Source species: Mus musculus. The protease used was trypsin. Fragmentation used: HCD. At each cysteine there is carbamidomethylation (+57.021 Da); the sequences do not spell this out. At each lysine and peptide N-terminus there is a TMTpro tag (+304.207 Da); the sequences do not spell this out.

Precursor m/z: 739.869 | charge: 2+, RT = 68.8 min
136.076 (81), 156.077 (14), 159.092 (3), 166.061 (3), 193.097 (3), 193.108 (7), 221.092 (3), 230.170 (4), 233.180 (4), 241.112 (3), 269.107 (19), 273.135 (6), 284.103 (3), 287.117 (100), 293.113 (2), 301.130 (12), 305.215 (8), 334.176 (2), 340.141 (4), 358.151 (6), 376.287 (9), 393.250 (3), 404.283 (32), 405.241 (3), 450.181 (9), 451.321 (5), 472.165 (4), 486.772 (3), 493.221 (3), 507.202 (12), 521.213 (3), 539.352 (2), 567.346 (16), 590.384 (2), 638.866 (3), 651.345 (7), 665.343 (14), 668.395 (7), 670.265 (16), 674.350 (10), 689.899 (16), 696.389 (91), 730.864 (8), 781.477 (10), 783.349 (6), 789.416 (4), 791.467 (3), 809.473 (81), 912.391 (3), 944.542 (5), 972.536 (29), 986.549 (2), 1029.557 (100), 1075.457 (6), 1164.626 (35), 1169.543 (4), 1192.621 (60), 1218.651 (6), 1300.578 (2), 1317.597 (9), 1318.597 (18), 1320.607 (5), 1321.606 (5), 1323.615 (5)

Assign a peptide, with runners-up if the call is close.
VYEIYGYHM
Conf.: 99%

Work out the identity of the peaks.
136.08 → Imm-Y
193.10 → internal YG-CO
221.09 → internal YG
269.11 → y2-H2O
273.14 → internal YH-CO
287.12 → y2
293.11 → internal YE
301.13 → internal YH
305.22 → intact tag
334.18 → internal IYG
358.15 → internal GYH
376.29 → a1
404.28 → b1
450.18 → y3
507.20 → y4
521.21 → internal YGYH
539.35 → a2
567.35 → b2
665.34 → b8^2+
668.40 → a3
670.27 → y5
696.39 → b3
730.86 → precursor-H2O^2+
781.48 → a4
783.35 → y6
791.47 → b4-H2O
809.47 → b4
912.39 → y7
944.54 → a5
972.54 → b5
1029.56 → b6
1075.46 → y8
1164.63 → a7
1192.62 → b7

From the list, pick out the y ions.
y2, y3, y4, y5, y6, y7 and y8.

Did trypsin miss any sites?
No missed sites.